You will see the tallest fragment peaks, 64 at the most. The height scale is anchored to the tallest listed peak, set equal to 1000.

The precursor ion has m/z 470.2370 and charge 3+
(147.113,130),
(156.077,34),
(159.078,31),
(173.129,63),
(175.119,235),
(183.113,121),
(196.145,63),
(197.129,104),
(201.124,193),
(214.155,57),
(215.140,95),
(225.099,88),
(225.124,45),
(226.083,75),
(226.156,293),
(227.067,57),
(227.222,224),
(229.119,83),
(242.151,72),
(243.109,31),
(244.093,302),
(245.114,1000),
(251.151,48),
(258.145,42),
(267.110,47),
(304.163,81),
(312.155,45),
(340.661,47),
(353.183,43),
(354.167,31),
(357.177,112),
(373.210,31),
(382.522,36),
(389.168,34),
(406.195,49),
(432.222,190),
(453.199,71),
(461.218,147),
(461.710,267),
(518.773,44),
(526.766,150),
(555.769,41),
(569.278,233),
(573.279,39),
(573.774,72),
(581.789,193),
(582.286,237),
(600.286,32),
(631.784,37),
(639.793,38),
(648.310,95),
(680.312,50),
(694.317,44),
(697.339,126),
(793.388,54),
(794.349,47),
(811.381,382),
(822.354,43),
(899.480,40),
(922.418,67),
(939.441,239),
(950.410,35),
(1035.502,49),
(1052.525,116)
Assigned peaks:
175.119	y1
304.163	y2
432.222	y3
569.278	y4
697.339	y5
811.381	y6
406.195	y6++
939.441	y7
1052.525	y8
526.766	y8++
648.310	y10++
229.119	b2
357.177	b3
680.312	y5-NH3
340.661	y5-NH3++
794.349	y6-NH3
922.418	y7-NH3
461.218	y7-H2O++
461.710	y7-NH3++
1035.502	y8-NH3
581.789	y9-H2O++
582.286	y9-NH3++
639.793	y10-NH3++
201.124	a2
214.155	internal-QL-CO
242.151	internal-QL
243.109	internal-QN
244.093	internal-DQ
Sequence: LDQLQNQHQER
Estimated probability: 0.99
PTMs: none | Mass error: +2.6 ppm | Cleavages seen: 10 of 10 | Species: Danio rerio | Precursor neutral mass: 1407.689 Da

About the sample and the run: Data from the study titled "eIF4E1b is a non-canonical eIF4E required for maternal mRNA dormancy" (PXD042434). The sample was prepared from Danio rerio. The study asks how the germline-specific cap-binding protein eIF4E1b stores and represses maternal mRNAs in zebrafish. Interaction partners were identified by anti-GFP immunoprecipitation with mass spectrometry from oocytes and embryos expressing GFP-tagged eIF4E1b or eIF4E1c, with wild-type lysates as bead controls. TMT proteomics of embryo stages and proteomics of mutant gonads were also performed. Digest: trypsin. Fragmentation mode: HCD.